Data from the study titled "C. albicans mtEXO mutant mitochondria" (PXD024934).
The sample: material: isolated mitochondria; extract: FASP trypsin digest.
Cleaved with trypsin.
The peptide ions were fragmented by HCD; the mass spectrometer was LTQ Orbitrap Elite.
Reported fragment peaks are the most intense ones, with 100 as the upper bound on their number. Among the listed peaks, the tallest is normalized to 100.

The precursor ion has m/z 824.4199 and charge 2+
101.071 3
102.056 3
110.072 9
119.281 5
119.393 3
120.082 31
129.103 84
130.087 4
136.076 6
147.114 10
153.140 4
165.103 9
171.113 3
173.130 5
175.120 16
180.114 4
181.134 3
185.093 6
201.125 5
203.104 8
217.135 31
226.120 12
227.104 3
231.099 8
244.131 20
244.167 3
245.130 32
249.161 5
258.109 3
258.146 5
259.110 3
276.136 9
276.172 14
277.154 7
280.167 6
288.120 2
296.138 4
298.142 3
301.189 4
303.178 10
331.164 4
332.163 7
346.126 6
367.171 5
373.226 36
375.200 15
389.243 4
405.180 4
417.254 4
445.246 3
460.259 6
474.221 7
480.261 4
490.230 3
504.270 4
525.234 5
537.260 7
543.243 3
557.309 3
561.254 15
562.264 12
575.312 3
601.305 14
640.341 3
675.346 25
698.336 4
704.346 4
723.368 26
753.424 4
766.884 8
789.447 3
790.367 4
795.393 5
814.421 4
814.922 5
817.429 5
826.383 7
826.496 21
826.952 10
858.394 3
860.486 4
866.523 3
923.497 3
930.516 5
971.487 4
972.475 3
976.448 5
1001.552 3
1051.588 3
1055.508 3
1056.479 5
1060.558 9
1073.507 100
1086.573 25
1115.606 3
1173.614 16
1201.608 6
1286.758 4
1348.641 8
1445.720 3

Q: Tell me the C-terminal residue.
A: Lysine, symbol K.

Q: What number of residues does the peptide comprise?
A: It has 14 residues.

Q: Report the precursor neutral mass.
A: The m/z less the proton mass (1.00728), all multiplied by 2, is 1646.825 Da.

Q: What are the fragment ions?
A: 147.114 y_1; 244.167 y_2; 301.189 y_3; 557.309 y_5; 704.346 y_6; 817.429 y_7; 930.516 y_8; 1001.552 y_9; 276.136 b_2; 405.180 b_3; 129.103 y_1-H2O; 130.087 y_1-NH3; 640.341 y_6-CH4SO; 259.110 b_2-NH3; 1073.507 b_9-H2O; 101.071 immonium Q; 102.056 immonium E; 120.082 immonium F

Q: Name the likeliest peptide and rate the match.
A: FQEQNALLM(ox)QQGPK - firm
Probably mixed in: TEDKSPEAITADLEK/2 at m/z 823.91, with 231.099 b_2; 346.126 b_3; 389.243 y_3; 474.221 b_4; 504.270 y_4; 561.254 b_5; 858.394 b_8; 1086.573 y_10; 1173.614 y_11